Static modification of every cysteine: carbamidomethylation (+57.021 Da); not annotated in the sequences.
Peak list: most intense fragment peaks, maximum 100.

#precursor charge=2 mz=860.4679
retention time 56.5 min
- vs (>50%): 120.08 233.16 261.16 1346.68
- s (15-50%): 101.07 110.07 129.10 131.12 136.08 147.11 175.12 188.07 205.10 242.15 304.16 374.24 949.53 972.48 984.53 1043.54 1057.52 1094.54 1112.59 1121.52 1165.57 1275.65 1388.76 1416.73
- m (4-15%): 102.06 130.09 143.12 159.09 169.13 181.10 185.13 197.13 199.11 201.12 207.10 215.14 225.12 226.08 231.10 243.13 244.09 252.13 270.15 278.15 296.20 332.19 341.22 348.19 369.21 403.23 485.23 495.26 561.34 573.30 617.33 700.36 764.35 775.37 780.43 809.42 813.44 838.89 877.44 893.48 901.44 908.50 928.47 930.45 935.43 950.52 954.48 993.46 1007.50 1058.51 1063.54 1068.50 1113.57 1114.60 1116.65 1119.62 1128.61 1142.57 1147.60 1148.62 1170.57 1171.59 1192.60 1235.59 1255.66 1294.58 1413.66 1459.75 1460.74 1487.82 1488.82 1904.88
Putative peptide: LFIAYQGRPTPTAVW
Probability: 0.99
Monoisotopic mass: 1718.9144 Da
Explained intensity: 46%
Bond coverage: 9 of 14
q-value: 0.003
Source protein: Titin (Ttn, A2ASS6)
Location: 30166-30180
Organism: Mus musculus
Observed mass: 1718.921 Da
Termini: one end was not made by the enzyme
Order not fixed by the main ion series: L1-F2, G7-R8, P9-T10, P11-A13
Identified fragments:
- 101.07: immonium Q
- 120.08: immonium F
- 136.08: immonium Y
- 159.09: immonium W
- 181.10: internal PT-H2O
- 185.13: internal IA
- 199.11: internal PT
- 205.10: y1
- 233.16: a2
- 252.13: internal PTA-H2O
- 261.16: b2
- 270.15: internal PTA
- 304.16: y2
- 332.19: internal FIA
- 348.19: internal IAY
- 369.21: internal PTAV
- 374.24: b3
- 495.26: internal FIAY
- 573.30: y5
- 700.36: b13-NH3 2+
- 949.53: b8
- 984.53: y9
- 1112.59: y10
- 1275.65: y11
- 1346.68: y12
- 1459.75: y13

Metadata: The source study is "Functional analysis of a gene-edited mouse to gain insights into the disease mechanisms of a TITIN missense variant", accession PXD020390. The origin of the sample is Mus musculus. Sample conditions: material: heart. enzyme=trypsin. Data were collected on Q Exactive.